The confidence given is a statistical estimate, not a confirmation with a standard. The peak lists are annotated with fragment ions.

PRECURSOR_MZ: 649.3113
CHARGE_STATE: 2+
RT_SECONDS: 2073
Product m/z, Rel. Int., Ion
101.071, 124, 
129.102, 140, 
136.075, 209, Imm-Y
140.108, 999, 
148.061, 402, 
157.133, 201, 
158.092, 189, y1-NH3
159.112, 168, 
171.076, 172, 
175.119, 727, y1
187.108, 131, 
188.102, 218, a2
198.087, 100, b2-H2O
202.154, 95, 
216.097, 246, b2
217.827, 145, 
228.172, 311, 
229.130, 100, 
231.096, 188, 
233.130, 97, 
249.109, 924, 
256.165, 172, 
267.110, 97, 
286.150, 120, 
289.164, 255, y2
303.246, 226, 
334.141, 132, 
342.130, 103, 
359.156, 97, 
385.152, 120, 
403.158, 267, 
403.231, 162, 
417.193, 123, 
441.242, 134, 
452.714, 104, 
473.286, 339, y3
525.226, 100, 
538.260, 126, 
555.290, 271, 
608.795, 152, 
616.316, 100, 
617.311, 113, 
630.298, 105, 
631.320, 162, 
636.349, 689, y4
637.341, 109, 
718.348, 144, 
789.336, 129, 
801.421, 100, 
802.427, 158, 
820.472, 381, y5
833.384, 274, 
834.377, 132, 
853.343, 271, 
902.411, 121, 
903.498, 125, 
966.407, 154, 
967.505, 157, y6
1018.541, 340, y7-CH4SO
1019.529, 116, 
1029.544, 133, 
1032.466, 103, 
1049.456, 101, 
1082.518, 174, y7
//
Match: NTDM[+15.9949]K[+56.0262]YK[+56.0262]NR
P(correct): 90%
Other possibilities: nothing close
Modifications: oxidation on M4, propionylation on K5 and propionylation on K7
Molecular formula: C54H88N16O19S
Mass error: -4.0 ppm
Cleavages seen: 7 of 8
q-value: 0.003
Measured neutral mass: 1296.608 Da
Order not shown by the fragments: N1-T2

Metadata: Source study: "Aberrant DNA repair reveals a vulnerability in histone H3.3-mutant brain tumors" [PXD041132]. The sample was obtained from Homo sapiens. Sample details: strain: U2OS; material: cells (histone gel bands from total extract). Digestion of the proteins employed trypsin. Spectra were recorded on Q Exactive HF using HCD fragmentation.